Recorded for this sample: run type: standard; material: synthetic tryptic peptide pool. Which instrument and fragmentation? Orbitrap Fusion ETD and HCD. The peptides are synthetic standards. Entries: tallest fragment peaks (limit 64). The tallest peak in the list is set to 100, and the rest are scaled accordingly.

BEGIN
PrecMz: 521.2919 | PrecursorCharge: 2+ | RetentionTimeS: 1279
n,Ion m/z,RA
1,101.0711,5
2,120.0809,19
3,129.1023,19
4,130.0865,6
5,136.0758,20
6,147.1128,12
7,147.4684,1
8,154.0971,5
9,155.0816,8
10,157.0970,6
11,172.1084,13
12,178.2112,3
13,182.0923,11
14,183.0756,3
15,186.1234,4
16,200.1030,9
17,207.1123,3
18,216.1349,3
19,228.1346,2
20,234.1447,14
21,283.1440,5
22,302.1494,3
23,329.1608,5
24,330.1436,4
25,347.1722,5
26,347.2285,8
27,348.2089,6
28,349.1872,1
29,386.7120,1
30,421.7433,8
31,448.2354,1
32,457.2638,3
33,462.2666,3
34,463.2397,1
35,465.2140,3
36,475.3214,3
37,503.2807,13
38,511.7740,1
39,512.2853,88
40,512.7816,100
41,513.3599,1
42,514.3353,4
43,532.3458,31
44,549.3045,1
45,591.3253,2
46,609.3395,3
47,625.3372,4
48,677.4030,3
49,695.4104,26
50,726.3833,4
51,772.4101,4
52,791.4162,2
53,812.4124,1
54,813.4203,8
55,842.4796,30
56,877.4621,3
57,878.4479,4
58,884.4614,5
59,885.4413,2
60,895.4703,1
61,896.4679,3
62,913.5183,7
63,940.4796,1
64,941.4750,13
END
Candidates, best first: {"QAFYGKLSK": 0.99}
Modifications: none; Formula: C49H76N12O13; Share of listed intensity explained: 82%; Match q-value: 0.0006; Neutral mass: 1040.569 Da; Stretches of unproven order: none
Labelled peaks:
  101.0711 a1
  120.0809 F immonium
  129.1023 y1-H2O
  130.0865 y1-NH3
  136.0758 Y immonium
  147.1128 y1
  172.1084 a2
  182.0923 b2-H2O
  183.0756 b2-NH3
  186.1234 internal GK
  200.1030 b2
  216.1349 y2-H2O
  234.1447 y2
  329.1608 b3-H2O
  330.1436 b3-NH3
  347.1722 b3
  347.2285 y3
  348.2089 y6 2+
  349.1872 internal YGK
  421.7433 y7 2+
  448.2354 b8 2+
  457.2638 y8 2+
  462.2666 internal YGKL
  475.3214 y4
  512.2853 parent-H2O 2+
  512.7816 parent-NH3 2+
  514.3353 y5-H2O
  532.3458 y5
  677.4030 y6-H2O
  695.4104 y6
  791.4162 b7-NH3
  842.4796 y7
  877.4621 b8-H2O
  878.4479 b8-NH3
  895.4703 b8
  913.5183 y8